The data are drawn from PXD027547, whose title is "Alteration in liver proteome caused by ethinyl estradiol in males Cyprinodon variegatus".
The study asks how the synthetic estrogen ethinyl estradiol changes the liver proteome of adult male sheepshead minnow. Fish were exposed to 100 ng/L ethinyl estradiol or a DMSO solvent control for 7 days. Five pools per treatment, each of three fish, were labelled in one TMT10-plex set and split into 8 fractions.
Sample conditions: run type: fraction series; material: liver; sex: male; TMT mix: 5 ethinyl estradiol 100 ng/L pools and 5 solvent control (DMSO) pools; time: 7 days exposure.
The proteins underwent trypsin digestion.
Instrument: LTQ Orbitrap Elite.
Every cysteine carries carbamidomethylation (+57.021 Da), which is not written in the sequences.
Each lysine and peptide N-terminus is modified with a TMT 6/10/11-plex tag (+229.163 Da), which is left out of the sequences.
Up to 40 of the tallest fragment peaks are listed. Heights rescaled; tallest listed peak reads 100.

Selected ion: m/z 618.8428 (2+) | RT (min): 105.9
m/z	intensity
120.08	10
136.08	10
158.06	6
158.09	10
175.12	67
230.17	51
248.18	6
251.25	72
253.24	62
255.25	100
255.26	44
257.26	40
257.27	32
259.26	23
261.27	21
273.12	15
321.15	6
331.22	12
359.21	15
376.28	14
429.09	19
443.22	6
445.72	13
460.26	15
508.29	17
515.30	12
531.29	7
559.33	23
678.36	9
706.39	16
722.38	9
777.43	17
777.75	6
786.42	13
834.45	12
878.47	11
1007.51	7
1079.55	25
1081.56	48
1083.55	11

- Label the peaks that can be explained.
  {"y1 +R": 175.12, "y5": 531.29, "y6 +F": 678.36, "y8 +TV": 878.47, "b1 +E": 359.21, "b2 +T": 460.26, "b3 +V": 559.33, "b4 +F": 706.39, "b5 +A": 777.43, "b6 +G": 834.45, "y1-NH3": 158.09, "y2-NH3": 273.12, "y4-NH3": 443.22, "a1": 331.22, "immonium F": 120.08, "whole tag": 230.17}

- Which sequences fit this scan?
  ETVFAGLDR (firm)